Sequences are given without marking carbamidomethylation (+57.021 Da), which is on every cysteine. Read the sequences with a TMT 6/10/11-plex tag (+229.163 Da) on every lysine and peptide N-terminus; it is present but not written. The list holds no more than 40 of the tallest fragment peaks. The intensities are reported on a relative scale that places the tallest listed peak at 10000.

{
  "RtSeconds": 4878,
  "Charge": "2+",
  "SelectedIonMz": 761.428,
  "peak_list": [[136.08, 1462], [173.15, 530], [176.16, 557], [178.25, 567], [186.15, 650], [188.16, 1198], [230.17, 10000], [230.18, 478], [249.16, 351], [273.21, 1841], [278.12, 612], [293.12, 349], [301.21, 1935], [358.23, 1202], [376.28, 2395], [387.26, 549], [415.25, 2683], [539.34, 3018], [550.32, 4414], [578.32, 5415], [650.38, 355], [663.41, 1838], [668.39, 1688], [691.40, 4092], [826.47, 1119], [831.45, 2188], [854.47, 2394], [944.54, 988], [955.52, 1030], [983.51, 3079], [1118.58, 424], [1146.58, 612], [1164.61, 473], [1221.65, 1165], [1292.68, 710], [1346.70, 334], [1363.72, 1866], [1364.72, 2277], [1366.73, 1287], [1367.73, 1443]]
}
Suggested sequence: AGGYLYEYK [99%]
PTMs: only the fixed ones; Chemical formula: C67[13C]8H110N12[15N]2O19; Calculated mass: 1520.8281 Da; Intensity explained: 82%; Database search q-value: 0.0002; Protein's organism: Desulfitobacterium hafniense; Observed mass: 1520.841 Da; Residues the ladder does not order: none
Interpreted peaks: 230.17 (tag ion), 578.32 (b4), 550.32 (a4), 691.40 (b5), 983.51 (b7), 539.34 (y2), 415.25 (b3), 376.28 (y1), 854.47 (b6), 831.45 (y4), 301.21 (b1), 273.21 (a1), 663.41 (a5), 668.39 (y3), 136.08 (imm(Y)), 358.23 (b2), 1221.65 (y8), 826.47 (a6), 955.52 (a7), 944.54 (y5), 278.12 (internal GGY), 1146.58 (b8), 387.26 (a3), 1118.58 (a8), 650.38 (y3-H2O), 293.12 (internal YE)

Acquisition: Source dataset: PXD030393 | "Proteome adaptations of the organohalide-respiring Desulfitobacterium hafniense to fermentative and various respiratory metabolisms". Species sampled: Desulfitobacterium hafniense DCB-2. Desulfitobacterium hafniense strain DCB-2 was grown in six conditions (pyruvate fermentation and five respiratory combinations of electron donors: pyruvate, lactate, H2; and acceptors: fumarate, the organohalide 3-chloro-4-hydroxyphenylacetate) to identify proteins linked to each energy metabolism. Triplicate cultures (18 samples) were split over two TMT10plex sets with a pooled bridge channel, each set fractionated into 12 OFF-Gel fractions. Conditions of this sample: strain: DCB-2; material: cells; extract: OFF-Gel peptide fraction; fraction: 07. Protein digestion was performed with trypsin. Run on Orbitrap Fusion Lumos, fragmented with HCD.